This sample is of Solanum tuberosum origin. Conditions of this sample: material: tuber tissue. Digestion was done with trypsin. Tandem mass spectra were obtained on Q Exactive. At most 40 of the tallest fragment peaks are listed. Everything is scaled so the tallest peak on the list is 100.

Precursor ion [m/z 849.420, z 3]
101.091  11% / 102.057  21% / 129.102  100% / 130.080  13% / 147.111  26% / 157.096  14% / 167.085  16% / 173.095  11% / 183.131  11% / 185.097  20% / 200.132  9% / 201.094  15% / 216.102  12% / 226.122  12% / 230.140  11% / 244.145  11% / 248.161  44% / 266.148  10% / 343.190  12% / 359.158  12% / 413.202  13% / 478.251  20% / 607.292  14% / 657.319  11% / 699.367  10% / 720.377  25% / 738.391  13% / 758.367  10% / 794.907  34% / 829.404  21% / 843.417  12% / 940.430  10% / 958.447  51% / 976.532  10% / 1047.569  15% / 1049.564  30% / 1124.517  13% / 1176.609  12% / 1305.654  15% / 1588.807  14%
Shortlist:
  KVDENATAEPSVEEAQKLETETK | 0.99
Explained intensity: 63%
Ions assigned:
101.091  11% "unassigned" / 102.057  21% "unassigned" / 129.102  100% "y1-H2O+" / 130.080  13% "unassigned" / 147.111  26% "y1+" / 157.096  14% "unassigned" / 167.085  16% "unassigned" / 173.095  11% "unassigned" / 183.131  11% "unassigned" / 185.097  20% "unassigned" / 200.132  9% "unassigned" / 201.094  15% "unassigned" / 216.102  12% "unassigned" / 226.122  12% "unassigned" / 230.140  11% "unassigned" / 244.145  11% "unassigned" / 248.161  44% "y2+" / 266.148  10% "unassigned" / 343.190  12% "unassigned" / 359.158  12% "unassigned" / 413.202  13% "int(EPSV)" / 478.251  20% "y4+" / 607.292  14% "y5+" / 657.319  11% "b6+" / 699.367  10% "unassigned" / 720.377  25% "y6+" / 738.391  13% "unassigned" / 758.367  10% "b7+" / 794.907  34% "y14++" / 829.404  21% "b8+" / 843.417  12% "prec-H2O+++" / 940.430  10% "b9-H2O+" / 958.447  51% "b9+" / 976.532  10% "y8+" / 1047.569  15% "y9+" / 1049.564  30% "unassigned" / 1124.517  13% "b11-H2O+" / 1176.609  12% "y10+" / 1305.654  15% "y11+" / 1588.807  14% "y14+"